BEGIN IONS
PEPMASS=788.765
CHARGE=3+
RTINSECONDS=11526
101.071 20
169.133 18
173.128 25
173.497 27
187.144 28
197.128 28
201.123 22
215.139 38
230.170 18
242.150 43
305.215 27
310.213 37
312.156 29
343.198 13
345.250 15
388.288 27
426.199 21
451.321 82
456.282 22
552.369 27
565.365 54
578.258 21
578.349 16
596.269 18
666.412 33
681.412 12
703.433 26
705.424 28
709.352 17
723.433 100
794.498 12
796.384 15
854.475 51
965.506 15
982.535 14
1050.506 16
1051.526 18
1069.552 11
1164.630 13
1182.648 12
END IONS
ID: LTLQPVDNSTISLQMGTNK(tmtpro)
Probability: 99%
Mods: a TMTpro tag on K19 | Elemental formula: C95[13C]7H175N25[15N]2O34S | Intensity explained: 72% | Bonds covered: 10 of 18 | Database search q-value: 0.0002 | Protein: Calponin-3 (Cnn3, Q9DAW9) | Protein positions: 233-251 | Observed mass: 2363.273 Da
Ions assigned: [(723.433, "y4"), (451.321, "y1"), (565.365, "y2"), (854.475, "y5"), (242.150, "int LQ"), (215.139, "b2"), (310.213, "b3-H2O"), (666.412, "y3"), (312.156, "int PVD"), (197.128, "b2-H2O"), (705.424, "y4-H2O"), (187.144, "a2"), (305.215, "tag ion"), (173.128, "int IS-CO"), (456.282, "b4"), (201.123, "int IS"), (426.199, "int PVDN"), (101.071, "imm Q"), (965.506, "y6-NH3"), (982.535, "y6"), (343.198, "int TLQ"), (1164.630, "b11-H2O"), (1182.648, "b11"), (1069.552, "b10")]

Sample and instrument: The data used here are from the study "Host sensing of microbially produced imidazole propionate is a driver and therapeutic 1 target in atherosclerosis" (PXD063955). Organism of origin: Mus musculus. Proteins were digested with trypsin. Acquired on Orbitrap Fusion with HCD.